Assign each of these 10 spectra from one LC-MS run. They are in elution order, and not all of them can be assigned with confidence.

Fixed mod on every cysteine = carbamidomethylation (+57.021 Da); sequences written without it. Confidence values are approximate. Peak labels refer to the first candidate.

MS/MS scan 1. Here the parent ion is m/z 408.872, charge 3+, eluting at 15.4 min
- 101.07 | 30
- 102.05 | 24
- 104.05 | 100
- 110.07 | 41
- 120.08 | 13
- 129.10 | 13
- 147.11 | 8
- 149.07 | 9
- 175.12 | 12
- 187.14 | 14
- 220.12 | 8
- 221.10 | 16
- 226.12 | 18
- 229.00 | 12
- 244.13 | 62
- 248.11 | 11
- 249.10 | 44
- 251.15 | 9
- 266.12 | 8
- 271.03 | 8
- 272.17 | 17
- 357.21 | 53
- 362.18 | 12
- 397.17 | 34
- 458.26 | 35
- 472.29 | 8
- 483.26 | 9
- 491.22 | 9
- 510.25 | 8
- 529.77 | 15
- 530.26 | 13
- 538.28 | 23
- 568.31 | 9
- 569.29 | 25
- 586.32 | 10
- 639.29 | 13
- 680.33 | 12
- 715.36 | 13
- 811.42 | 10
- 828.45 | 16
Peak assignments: 147.11 (y1) | 244.13 (y2) | 357.21 (y3) | 458.26 (y4) | 586.32 (y5) | 715.36 (y6) | 828.45 (y7) | 483.26 (y8++) | 397.17 (b3) | 510.25 (b4) | 639.29 (b5) | 129.10 (y1-H2O) | 226.12 (y2-H2O) | 568.31 (y5-H2O) | 569.29 (y5-NH3) | 811.42 (y7-NH3) | 538.28 (y9-H2O++) | 251.15 (int HL) | 266.12 (int QH) | 101.07 (Q immonium) | 102.05 (E immonium) | 104.05 (M immonium) | 110.07 (H immonium)
Top hit: MQHLEQTLN(-17.03)K (prob. 75%)

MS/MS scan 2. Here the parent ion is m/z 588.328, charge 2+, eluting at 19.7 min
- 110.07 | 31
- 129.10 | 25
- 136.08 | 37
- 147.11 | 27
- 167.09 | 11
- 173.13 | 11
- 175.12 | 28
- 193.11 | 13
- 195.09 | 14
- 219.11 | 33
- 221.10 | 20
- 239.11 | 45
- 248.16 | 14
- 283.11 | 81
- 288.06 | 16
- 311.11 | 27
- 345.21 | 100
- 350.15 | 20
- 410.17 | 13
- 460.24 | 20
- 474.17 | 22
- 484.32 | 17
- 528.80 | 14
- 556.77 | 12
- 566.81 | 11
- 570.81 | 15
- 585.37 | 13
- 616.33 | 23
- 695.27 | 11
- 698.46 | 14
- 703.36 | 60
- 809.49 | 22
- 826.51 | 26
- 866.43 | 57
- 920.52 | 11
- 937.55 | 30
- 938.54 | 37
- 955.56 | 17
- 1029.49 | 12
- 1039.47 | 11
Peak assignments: 175.12 (y1) | 484.32 (y4) | 585.37 (y5) | 698.46 (y6) | 826.51 (y7) | 937.55 (y8) | 239.11 (b2) | 350.15 (b3) | 809.49 (y7-NH3) | 920.52 (y8-NH3) | 528.80 (y9-H2O++) | 221.10 (b2-H2O) | 110.07 (H immonium)
Top hit: THE(-18.01)QLTPLVR (prob. 85%)
Calculated monoisotopic mass: 1174.6459 Da
Explained intensity: 28%
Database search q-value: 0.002
Protein: Apolipoprotein A-II (Apoa2, P09813)

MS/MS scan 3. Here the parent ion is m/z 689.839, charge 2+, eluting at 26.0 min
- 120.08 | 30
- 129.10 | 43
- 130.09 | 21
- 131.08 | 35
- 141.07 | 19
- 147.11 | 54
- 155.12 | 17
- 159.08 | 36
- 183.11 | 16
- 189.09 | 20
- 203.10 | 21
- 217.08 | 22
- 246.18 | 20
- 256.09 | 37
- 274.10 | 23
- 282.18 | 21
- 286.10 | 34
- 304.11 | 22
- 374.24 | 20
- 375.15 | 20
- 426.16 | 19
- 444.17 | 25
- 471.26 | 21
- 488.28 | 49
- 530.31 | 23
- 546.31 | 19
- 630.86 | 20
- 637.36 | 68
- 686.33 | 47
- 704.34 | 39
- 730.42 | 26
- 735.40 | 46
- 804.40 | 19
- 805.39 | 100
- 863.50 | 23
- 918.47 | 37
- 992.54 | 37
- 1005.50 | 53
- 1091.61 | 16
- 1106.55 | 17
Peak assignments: 530.31 (y4) | 730.42 (y6) | 203.10 (a2)
Top hit: TENGGW(+3.99)TVIQNR (prob. 30%)

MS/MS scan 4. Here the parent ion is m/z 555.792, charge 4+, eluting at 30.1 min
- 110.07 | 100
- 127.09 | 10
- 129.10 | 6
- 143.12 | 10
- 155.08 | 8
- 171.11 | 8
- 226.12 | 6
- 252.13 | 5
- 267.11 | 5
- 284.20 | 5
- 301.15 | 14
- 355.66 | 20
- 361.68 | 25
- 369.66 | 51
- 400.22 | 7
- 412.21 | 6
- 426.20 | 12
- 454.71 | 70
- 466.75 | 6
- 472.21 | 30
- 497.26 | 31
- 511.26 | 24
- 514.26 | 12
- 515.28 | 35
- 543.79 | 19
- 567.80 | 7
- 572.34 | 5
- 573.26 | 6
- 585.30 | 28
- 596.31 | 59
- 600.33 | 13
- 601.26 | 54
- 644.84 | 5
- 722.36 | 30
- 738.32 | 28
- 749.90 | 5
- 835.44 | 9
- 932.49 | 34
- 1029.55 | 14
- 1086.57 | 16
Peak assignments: 301.15 (y3) | 400.22 (y4) | 514.26 (y5) | 585.30 (y6) | 722.36 (y7) | 361.68 (y7++) | 835.44 (y8) | 932.49 (y9) | 466.75 (y9++) | 1029.55 (y10) | 515.28 (y10++) | 1086.57 (y11) | 543.79 (y11++) | 600.33 (y12++) | 472.21 (b4) | 601.26 (b5) | 738.32 (b6) | 369.66 (b6++) | 426.20 (b7++) | 454.71 (b8++) | 511.26 (b9++) | 567.80 (b10++) | 596.31 (b11++) | 644.84 (b12++) | 749.90 (b14++) | 129.10 (y1-H2O) | 226.12 (y2-H2O) | 573.26 (a5) | 127.09 (int GP-CO) | 143.12 (int LG-CO) | 155.08 (int GP) | 171.11 (int LG) | 252.13 (int GPP) | 267.11 (int EH) | 284.20 (int LGI) | 110.07 (H immonium)
Top hit: RAEDEHLGILGPPIHANVGD(-18.01)K (prob. 90%)
Calculated monoisotopic mass: 2219.1447 Da
Explained intensity: 93%
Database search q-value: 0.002
Protein: Ceruloplasmin (Cp, Q61147)

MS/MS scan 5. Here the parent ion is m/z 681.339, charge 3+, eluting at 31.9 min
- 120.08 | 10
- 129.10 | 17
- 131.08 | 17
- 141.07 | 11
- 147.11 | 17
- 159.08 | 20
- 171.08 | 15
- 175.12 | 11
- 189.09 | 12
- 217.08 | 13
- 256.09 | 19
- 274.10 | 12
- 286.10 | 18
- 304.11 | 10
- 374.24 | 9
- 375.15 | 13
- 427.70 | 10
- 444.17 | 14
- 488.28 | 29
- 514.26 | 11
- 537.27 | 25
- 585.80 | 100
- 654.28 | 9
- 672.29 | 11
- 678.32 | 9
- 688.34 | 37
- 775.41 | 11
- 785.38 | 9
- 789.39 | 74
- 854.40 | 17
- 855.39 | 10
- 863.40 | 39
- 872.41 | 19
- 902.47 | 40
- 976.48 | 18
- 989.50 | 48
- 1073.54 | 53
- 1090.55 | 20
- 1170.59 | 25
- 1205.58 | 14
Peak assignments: 175.12 (y1) | 678.32 (y5) | 863.40 (y7) | 976.48 (y8) | 1073.54 (y9) | 537.27 (y9++) | 1170.59 (y10) | 585.80 (y10++) | 171.08 (b2) | 672.29 (b7) | 785.38 (b8) | 872.41 (b9) | 654.28 (b7-H2O) | 854.40 (b9-H2O) | 855.39 (b9-NH3) | 427.70 (b9-H2O++)
Top hit: (+26.02)-SGGSKDNLSPPLGQCLTER (prob. 80%)

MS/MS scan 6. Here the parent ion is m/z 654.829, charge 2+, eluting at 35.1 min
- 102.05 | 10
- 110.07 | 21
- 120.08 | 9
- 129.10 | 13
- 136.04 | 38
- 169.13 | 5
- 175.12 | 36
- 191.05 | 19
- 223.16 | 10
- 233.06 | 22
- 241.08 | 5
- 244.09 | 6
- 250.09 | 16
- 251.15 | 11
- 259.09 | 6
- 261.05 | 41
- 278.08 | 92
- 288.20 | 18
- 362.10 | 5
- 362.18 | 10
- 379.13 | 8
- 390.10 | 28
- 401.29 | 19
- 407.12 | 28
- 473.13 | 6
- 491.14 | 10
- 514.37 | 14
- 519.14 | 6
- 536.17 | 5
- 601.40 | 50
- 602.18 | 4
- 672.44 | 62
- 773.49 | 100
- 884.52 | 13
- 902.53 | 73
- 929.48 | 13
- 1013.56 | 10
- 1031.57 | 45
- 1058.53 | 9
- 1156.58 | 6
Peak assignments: 175.12 (y1) | 288.20 (y2) | 401.29 (y3) | 514.37 (y4) | 601.40 (y5) | 672.44 (y6) | 773.49 (y7) | 902.53 (y8) | 1031.57 (y9) | 278.08 (b2) | 407.12 (b3) | 536.17 (b4) | 884.52 (y8-H2O) | 1013.56 (y9-H2O) | 261.05 (b2-NH3) | 390.10 (b3-NH3) | 519.14 (b4-NH3) | 136.04 (a1) | 250.09 (a2) | 379.13 (a3) | 241.08 (int EE-H2O) | 244.09 (int NE) | 259.09 (int EE) | 102.05 (E immonium)
Top hit: M(+31.99)NEETASLLLR (prob. 85%)
Calculated monoisotopic mass: 1307.6391 Da
Explained intensity: 81%
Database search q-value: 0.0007

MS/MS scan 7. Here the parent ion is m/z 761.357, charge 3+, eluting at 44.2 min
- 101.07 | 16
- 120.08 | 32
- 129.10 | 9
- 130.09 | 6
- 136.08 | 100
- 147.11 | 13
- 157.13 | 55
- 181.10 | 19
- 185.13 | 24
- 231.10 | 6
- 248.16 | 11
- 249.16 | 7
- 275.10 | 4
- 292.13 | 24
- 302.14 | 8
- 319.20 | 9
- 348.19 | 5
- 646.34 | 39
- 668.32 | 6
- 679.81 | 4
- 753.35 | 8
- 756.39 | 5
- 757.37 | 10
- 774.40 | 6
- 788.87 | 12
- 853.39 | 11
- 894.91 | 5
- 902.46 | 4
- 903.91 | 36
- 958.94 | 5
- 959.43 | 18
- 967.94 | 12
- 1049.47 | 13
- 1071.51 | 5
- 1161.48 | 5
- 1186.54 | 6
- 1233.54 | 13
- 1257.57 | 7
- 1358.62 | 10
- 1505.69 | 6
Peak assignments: 147.11 (y1) | 248.16 (y2) | 319.20 (y3) | 646.34 (y6) | 774.40 (y7) | 902.46 (y8) | 1186.54 (y10) | 1257.57 (y11) | 1358.62 (y12) | 679.81 (y12++) | 1505.69 (y13) | 753.35 (y13++) | 788.87 (y14++) | 853.39 (y15++) | 903.91 (y16++) | 967.94 (y17++) | 1049.47 (y18++) | 185.13 (b2) | 348.19 (b3) | 1233.54 (b11) | 129.10 (y1-H2O) | 130.09 (y1-NH3) | 756.39 (y7-H2O) | 757.37 (y7-NH3) | 894.91 (y16-H2O++) | 958.94 (y17-H2O++) | 959.43 (y17-NH3++) | 157.13 (a2) | 231.10 (int TE) | 292.13 (int YQ) | 302.14 (int TEA) | 101.07 (Q immonium) | 120.08 (F immonium) | 136.08 (Y immonium)
Top hit: ALYQTEAFTADFQQPTEATK with a sodium ion in place of a proton (+21.982 Da) (unlocalised) (prob. 90%)
Protein: Serine protease inhibitor A3M (Serpina3m, Q03734)

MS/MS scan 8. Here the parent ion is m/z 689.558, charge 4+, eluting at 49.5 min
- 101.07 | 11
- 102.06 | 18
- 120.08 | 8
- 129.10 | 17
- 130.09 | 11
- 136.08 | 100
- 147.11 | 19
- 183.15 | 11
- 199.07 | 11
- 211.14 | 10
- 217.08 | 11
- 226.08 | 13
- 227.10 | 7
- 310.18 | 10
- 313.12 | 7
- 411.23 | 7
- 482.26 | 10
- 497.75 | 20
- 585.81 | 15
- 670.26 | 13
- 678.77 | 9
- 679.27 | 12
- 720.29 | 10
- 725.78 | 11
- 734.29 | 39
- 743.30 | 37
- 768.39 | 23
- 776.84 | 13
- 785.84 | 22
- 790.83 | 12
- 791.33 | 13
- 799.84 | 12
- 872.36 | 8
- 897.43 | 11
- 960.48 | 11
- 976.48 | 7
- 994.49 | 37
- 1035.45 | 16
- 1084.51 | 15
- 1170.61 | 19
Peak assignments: 147.11 (y1) | 310.18 (y2) | 411.23 (y3) | 482.26 (y4) | 768.39 (y7) | 897.43 (y8) | 994.49 (y9) | 497.75 (y9++) | 1035.45 (y18++) | 129.10 (y1-H2O) | 130.09 (y1-NH3) | 976.48 (y9-H2O) | 226.08 (b2-H2O) | 313.12 (b3-H2O) | 102.06 (a1) | 199.07 (int SE-H2O) | 217.08 (int SE) | 227.10 (int PE) | 101.07 (Q immonium) | 136.08 (Y immonium)
Top hit: ENSEILSGSWSEQLYPEGTQATYK with a calcium ion in place of two protons (+37.947 Da) (unlocalised) (prob. 40%)

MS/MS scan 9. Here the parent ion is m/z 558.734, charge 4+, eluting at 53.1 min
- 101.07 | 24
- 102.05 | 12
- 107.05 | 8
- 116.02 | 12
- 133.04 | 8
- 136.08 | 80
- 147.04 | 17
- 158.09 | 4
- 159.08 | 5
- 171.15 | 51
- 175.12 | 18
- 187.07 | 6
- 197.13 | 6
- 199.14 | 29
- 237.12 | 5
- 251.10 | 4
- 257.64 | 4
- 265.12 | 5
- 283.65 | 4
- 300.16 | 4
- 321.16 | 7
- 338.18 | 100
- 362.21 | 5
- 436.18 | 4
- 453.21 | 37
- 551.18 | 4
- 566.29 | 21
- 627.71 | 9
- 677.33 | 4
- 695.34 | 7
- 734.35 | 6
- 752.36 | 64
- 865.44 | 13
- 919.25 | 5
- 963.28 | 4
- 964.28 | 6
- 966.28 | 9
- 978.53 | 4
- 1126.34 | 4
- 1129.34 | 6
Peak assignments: 175.12 (y1) | 338.18 (y2) | 453.21 (y3) | 566.29 (y4) | 283.65 (y4++) | 695.34 (y5) | 752.36 (y6) | 865.44 (y7) | 978.53 (y8) | 199.14 (b2) | 362.21 (b3) | 963.28 (b8) | 1126.34 (b9) | 158.09 (y1-NH3) | 321.16 (y2-NH3) | 436.18 (y3-NH3) | 677.33 (y5-H2O) | 734.35 (y6-H2O) | 171.15 (a2) | 159.08 (int GE-CO) | 187.07 (int GE) | 237.12 (int YT-CO) | 265.12 (int YT) | 300.16 (int LGE) | 101.07 (Q immonium) | 102.05 (E immonium) | 133.04 (C(cam) immonium) | 136.08 (Y immonium)
Top hit: VVYTCDDGYQLLGEIDYR, carrying an iron(III) ion in place of three protons (+52.911 Da) at an undetermined site (prob. 90%)
Protein: Complement factor H (Cfh, P06909)

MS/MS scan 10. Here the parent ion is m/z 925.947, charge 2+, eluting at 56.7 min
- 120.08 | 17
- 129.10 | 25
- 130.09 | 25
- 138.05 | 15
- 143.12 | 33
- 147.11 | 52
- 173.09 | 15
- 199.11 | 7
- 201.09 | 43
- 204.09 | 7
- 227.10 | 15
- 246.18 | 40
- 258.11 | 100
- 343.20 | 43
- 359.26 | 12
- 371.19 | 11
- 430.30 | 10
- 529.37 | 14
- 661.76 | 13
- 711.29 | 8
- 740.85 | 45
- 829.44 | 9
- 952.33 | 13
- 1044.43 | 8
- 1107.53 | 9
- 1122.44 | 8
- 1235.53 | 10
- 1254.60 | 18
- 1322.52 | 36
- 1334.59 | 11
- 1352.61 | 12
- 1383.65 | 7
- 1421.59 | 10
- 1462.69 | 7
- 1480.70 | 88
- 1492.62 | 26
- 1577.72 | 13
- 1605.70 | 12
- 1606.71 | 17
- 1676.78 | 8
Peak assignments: 147.11 (y1) | 246.18 (y2) | 359.26 (y3) | 430.30 (y4) | 529.37 (y5) | 1107.53 (y9) | 1254.60 (y10) | 1383.65 (y11) | 1480.70 (y12) | 740.85 (y12++) | 201.09 (b2) | 258.11 (b3) | 371.19 (b4) | 1044.43 (b9) | 1322.52 (b11) | 1421.59 (b12) | 1492.62 (b13) | 1605.70 (b14) | 129.10 (y1-H2O) | 130.09 (y1-NH3) | 1462.69 (y12-H2O) | 173.09 (a2) | 343.20 (a4) | 1577.72 (a14) | 199.11 (int PE-CO) | 227.10 (int PE) | 120.08 (F immonium) | 1606.71 (b14 isotope)
Top hit: AEGIPEFYDYDVALVK with a sodium ion in place of a proton (+21.982 Da) (unlocalised) (prob. 90%)

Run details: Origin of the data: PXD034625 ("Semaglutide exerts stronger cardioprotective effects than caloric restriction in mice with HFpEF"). The sample analysed here came from Mus musculus. Sample details: material: blood plasma. Proteolysis was carried out with trypsin. Fragmentation technique: HCD.